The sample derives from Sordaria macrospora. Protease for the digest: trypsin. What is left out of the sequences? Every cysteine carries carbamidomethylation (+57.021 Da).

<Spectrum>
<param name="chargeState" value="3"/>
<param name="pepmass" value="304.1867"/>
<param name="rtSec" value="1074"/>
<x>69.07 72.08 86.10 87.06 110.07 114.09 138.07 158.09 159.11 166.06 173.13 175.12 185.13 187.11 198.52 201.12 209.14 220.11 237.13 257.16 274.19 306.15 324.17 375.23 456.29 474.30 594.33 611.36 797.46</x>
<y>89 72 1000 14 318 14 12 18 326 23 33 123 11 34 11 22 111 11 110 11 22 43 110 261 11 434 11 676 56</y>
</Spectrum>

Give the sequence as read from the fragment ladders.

The neutral mass is 909.538 Da for the 3+ precursor at m/z 304.1867.

y ladder from the C-terminus, baseline water + proton = 19.018:
y1 175.12: +156.10 = R
y2 274.19: +99.07 = V
y3 375.23: +101.04 = T
y4 474.30: +99.07 = V
y5 611.36: +137.06 = H
y7 797.46: +186.10 = a gap consistent with S + V
From the last y ion to the intact peptide (MH+): 113.09 = L/I

That gives L{186.10}HVTVR; these steps do not settle the rest. Leu and Ile weigh the same, so both are written L.

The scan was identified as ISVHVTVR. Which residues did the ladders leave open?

- SV: calculated 186.100, observed 186.10
Peptide mass: 909.540 Da (calculated).

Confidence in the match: firm, 99%
Ion assignments:
86.10	imm(L/I)
611.36	y5
474.30	y4
159.11	int. SV-CO
110.07	imm(H)
375.23	y3
175.12	y1
209.14	int. VH-CO
324.17	int. SVH
237.13	int. VH
72.08	imm(V)
797.46	y7
306.15	int. SVH-H2O
187.11	int. SV
173.13	a2
274.19	y2
201.12	b2
158.09	y1-NH3
257.16	y2-NH3
594.33	y5-NH3
456.29	y4-H2O